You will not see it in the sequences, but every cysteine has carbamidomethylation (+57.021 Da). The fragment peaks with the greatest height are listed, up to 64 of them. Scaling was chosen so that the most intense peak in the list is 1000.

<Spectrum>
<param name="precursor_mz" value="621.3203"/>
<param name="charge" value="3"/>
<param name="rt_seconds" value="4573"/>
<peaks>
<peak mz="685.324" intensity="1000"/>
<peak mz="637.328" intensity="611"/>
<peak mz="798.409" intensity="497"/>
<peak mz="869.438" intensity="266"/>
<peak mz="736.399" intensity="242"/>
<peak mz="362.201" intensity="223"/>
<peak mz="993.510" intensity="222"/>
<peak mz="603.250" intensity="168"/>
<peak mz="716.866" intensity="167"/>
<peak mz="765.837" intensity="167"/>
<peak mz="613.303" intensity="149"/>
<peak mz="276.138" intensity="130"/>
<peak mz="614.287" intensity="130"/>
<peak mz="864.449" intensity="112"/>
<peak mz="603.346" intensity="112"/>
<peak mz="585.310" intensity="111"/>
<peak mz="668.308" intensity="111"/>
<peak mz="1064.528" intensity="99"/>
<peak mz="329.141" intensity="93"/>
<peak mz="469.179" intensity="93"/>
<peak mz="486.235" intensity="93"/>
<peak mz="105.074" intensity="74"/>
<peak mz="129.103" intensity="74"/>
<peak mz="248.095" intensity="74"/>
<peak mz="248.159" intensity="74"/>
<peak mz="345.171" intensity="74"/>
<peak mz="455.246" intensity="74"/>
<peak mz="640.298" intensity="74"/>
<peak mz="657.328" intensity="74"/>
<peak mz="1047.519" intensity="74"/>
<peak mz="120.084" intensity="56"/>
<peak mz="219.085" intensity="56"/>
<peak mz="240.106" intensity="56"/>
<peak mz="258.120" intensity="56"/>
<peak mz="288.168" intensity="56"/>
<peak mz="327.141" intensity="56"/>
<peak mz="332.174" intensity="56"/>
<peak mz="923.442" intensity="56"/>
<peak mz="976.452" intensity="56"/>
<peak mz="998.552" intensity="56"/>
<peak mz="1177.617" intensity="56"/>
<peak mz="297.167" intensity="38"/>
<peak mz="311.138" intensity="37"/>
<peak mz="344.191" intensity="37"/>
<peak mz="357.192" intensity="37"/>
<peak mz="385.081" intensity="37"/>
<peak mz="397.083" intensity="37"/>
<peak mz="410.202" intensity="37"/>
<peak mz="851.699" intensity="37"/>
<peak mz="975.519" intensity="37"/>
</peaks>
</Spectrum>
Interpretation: KADGNGAAIAEQVFQNTK
Reliability: near certain, 99%
Mods: none
Chemical formula: C79H128N24O28
Mass error: +3.3 ppm
Intensity explained: 66%
Cleavages seen: 10 of 17
Protein's organism: Arabidopsis thaliana
Fragment ions:
- y1-H2O, 129.103
- y2, 248.159
- y3-H2O, 344.191
- y3-NH3, 345.171
- y3, 362.201
- b5, 486.235
- b13^2, 613.303
- b7, 614.287
- y5, 637.328
- a8, 657.328
- b8-NH3, 668.308
- b8, 685.324
- y6, 736.399
- b9, 798.409
- y7, 864.449
- b10, 869.438
- y8, 993.510
- y9-NH3, 1047.519
- y9, 1064.528
- y10, 1177.617

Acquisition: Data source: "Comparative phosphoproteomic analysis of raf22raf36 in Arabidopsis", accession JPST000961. organism=Arabidopsis thaliana. The peptides come from proteins digested with trypsin. Spectra were acquired on TripleTOF 5600.